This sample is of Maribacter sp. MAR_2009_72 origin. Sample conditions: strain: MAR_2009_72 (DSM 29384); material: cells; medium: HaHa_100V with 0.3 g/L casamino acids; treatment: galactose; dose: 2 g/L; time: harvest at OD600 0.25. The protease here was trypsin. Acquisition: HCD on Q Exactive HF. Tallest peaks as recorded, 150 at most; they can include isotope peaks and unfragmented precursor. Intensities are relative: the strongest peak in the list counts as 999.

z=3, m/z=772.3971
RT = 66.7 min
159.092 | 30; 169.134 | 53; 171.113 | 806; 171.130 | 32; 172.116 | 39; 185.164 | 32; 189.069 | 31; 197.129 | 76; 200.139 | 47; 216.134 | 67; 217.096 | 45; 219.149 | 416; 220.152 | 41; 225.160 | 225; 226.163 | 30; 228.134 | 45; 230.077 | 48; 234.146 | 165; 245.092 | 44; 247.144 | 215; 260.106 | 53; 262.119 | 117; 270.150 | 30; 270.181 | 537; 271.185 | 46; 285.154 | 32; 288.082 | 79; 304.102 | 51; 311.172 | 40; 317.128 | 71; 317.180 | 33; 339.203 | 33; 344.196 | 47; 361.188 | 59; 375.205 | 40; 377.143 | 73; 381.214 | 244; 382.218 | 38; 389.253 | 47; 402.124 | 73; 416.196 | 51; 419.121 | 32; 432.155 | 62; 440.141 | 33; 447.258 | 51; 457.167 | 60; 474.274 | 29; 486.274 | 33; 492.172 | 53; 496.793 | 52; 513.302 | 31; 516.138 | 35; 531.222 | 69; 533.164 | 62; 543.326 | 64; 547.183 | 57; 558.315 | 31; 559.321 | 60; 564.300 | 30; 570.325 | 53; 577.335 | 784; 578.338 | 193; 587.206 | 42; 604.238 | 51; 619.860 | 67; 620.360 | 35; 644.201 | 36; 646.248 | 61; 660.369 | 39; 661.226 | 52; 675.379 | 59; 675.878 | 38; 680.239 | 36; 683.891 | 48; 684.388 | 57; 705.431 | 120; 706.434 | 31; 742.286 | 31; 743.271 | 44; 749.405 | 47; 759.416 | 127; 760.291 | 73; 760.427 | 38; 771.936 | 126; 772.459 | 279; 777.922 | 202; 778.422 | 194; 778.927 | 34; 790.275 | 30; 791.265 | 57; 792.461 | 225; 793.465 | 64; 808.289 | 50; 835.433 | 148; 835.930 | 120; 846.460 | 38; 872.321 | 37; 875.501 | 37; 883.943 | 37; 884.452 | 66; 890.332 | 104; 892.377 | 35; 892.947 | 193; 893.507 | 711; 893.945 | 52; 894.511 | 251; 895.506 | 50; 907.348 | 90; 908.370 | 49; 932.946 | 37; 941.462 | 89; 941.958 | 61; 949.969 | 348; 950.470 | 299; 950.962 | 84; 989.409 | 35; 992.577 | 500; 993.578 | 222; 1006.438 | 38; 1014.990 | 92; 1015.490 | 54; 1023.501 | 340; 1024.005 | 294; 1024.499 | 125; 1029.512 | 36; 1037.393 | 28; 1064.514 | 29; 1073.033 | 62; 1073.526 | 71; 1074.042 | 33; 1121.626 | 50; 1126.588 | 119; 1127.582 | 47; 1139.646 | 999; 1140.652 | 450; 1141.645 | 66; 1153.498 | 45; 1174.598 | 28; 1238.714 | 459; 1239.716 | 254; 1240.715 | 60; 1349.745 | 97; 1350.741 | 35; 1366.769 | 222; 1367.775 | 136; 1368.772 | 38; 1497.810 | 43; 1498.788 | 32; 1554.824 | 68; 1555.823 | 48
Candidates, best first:
#1 GIVFNDDGMQVFVTSKPVFSK (99%)
Calculated monoisotopic mass: 2314.1668 Da | Precursor mass error: +1.2 ppm | Bond coverage: 17 of 20 | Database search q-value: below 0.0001 | Observed mass: 2314.169 Da | Residues the ladder does not order: G1-I2, P17-V18, S20-K21
Identified fragments:
169.134	int PV-CO
171.113	b2
172.116	b2 isotope
189.069	int GM
197.129	int PV
200.139	int QV-CO
216.134	y2-H2O
219.149	int VF-CO
220.152	int VF-CO isotope
228.134	int QV
230.077	int ND
234.146	y2
247.144	int VF
260.106	int MQ
262.119	int FN
270.181	b3
271.185	b3 isotope
288.082	int DDG
317.128	int GMQ
317.180	int TSK
344.196	int PVF
361.188	int VFN
375.205	int QVF
377.143	int FND
381.214	y3
382.218	y3 isotope
402.124	int NDDG
416.196	int GMQV
419.121	int DDGM
432.155	int DGMQ
447.258	y8²⁺
474.274	int IVFN
492.172	int FNDD
496.793	y9²⁺
559.321	y5-H2O
570.325	y10²⁺
577.335	y5
578.338	y5 isotope
619.860	y11²⁺
620.360	y11²⁺ isotope
675.379	y12-NH3²⁺
675.878	y12-NH3²⁺ isotope
683.891	y12²⁺
684.388	y12²⁺ isotope
705.431	y6
706.434	y6 isotope
749.405	y13²⁺
777.922	y14²⁺
778.422	y14²⁺ isotope
778.927	y14²⁺ 2nd isotope
792.461	y7
793.465	y7 isotope
835.433	y15²⁺
835.930	y15²⁺ isotope
875.501	y8-H2O
883.943	y16-H2O²⁺
884.452	y16-H2O²⁺ isotope
892.947	y16²⁺
893.507	y8
894.511	y8 isotope
941.462	y17-NH3²⁺
941.958	y17-NH3²⁺ isotope
949.969	y17²⁺
950.470	y17²⁺ isotope
992.577	y9
993.578	y9 isotope
1014.990	y18-NH3²⁺
1015.490	y18-NH3²⁺ isotope
1023.501	y18²⁺
1024.005	y18²⁺ isotope
1024.499	y18²⁺ 2nd isotope
1064.514	y19-NH3²⁺
1073.033	y19²⁺
1073.526	y19²⁺ isotope
1121.626	y10-H2O
1139.646	y10
1140.652	y10 isotope
1141.645	y10 2nd isotope
1238.714	y11
1239.716	y11 isotope
1240.715	y11 2nd isotope
1349.745	y12-NH3
1350.741	y12-NH3 isotope
1366.769	y12
1367.775	y12 isotope
1368.772	y12 2nd isotope
1497.810	y13
1554.824	y14
1555.823	y14 isotope